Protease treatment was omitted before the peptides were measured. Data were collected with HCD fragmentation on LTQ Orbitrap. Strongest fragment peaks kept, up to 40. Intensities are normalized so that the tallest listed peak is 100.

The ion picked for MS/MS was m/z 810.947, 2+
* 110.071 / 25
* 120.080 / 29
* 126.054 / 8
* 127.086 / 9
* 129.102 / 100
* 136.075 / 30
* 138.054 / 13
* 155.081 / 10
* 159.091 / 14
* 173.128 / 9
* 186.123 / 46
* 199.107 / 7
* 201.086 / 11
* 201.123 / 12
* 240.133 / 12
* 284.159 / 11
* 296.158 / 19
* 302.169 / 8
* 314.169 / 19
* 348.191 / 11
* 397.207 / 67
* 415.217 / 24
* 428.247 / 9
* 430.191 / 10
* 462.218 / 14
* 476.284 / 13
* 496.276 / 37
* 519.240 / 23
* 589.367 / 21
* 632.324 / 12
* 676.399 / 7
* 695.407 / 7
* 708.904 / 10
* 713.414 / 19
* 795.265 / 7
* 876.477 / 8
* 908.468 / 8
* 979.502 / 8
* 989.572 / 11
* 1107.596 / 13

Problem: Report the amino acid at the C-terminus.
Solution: A, that is, alanine.

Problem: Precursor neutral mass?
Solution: 1619.879 Da, found by subtracting 1.00728 from the m/z and multiplying the difference by 2.

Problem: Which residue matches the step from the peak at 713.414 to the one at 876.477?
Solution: Gap 163.063: tyrosine (Y), residue mass 163.063.

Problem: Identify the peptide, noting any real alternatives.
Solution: (+42.01)-ASLTVKAYLLGKEDA
Estimated confidence: 0.99
Alternative assignments: none

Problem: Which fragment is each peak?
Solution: immonium Y (136.08), int SL-28 (173.13), int GK (186.12), b2 (201.09), int SL (201.12), int SLT-18 (284.16), b3-18 (296.16), int SLT (302.17), b3 (314.17), int AYL (348.19), b4-18 (397.21), b4 (415.22), int LGKE (428.25), int GKED (430.19), y4 (462.22), int KAYL (476.28), b5-18 (496.28), y5 (519.24), y6 (632.32), b7-18 (695.41), b13(2+) (708.90), b7 (713.41), b8 (876.48), y8 (908.47), y9 (979.50), b9 (989.57), y10 (1107.60)

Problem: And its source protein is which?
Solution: Sequestosome-1 (SQSTM1, Q13501), residues 2 to 16.

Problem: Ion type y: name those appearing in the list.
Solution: y4, y5, y6, y8, y9 and y10.

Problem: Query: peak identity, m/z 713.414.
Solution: What appears at m/z 713.414 is b7, namely the first 7 residues (ASLTVKA), charge 1+.

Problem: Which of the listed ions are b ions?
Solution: b2, b3, b4, b7, b8, b9 and b13.